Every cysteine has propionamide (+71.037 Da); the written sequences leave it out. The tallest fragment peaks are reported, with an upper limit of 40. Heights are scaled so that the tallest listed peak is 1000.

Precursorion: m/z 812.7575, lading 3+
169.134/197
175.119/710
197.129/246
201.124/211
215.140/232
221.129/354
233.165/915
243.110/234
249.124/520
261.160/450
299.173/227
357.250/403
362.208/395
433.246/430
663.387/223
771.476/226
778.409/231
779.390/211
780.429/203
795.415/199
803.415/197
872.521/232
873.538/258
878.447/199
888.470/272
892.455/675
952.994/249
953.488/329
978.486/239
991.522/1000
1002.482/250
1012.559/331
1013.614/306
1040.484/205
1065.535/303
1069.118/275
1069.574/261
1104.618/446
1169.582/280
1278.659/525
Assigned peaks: [(175.119, "y(1)"), (663.387, "y(5)"), (778.409, "y(6)"), (892.455, "y(7)"), (991.522, "y(8)"), (1104.618, "y(9)"), (1278.659, "y(10)"), (952.994, "y(17)^2+"), (249.124, "b(2)"), (362.208, "b(3)"), (433.246, "b(4)"), (221.129, "a(2)"), (169.134, "int. VP-CO"), (197.129, "int. VP"), (233.165, "int. FI-CO"), (261.160, "int. FI"), (953.488, "y(17)^2+ isotope")]
Sequences that fit:
1. TFIAVPASNSGLCIVNDELFVR 0.99
Error: -0.5 ppm | Intensity explained: 58% | Bonds covered: 11 of 21 | Organism: Homo sapiens

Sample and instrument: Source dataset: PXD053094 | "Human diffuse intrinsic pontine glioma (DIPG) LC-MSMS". The sample comes from Homo sapiens. Sample details: material: anti-Flag immunoprecipitate from whole-cell lysate; extract: Flag affinity pull-down, SDS-PAGE gel bands. Protein digestion was performed with trypsin. Acquisition details: instrument Q Exactive HF, fragmentation HCD.